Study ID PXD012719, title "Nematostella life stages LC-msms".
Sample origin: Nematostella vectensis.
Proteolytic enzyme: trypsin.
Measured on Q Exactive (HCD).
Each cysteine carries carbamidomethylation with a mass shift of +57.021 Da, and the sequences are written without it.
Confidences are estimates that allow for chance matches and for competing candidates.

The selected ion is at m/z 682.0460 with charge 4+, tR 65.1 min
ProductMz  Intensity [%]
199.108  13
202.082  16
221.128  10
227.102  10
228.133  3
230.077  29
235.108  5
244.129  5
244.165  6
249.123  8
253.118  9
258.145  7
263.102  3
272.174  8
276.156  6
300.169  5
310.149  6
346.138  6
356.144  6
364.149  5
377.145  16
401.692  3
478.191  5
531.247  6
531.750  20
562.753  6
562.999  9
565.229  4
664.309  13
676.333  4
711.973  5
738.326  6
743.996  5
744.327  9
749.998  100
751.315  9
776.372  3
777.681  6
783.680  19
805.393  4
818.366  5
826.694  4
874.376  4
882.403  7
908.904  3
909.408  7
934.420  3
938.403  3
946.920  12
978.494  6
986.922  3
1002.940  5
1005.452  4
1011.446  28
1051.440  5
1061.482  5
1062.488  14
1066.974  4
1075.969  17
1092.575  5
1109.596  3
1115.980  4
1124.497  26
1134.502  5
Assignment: NDFTPEEEEQVRKENEWCEEK (confidence 99%)
Formula: C114H169N31O45S; Calculated mass: 2724.1610 Da; Matched intensity: 62%; Backbone bonds with an ion: 9 of 20; Source protein: S-phase kinase-associated protein 1 (NEMVEDRAFT_v1g164893, A7S0E4); Location: 142-162; Organism: Nematostella vectensis; Observed mass: 2724.155 Da; Order taken from the database: N1-D2, E9-W17, C18-E19, E20-K21
Fragment assignments:
199.11 int. TP
202.08 a2
221.13 int. FT-CO
227.10 int. PE
228.13 int. QV
230.08 b2
235.11 int. DF-CO
249.12 int. FT
258.15 y2-H2O
263.10 int. DF
276.16 y2
346.14 int. DFT-H2O
356.14 int. PEE
364.15 int. DFT
377.15 b3
478.19 b4
565.23 y4
750.00 y17^3
783.68 y18^3
882.40 y13^2
938.40 y14-NH3^2
946.92 y14^2
1002.94 y15-NH3^2
1011.45 y15^2
1075.97 y16^2
1115.98 y17-NH3^2
1124.50 y17^2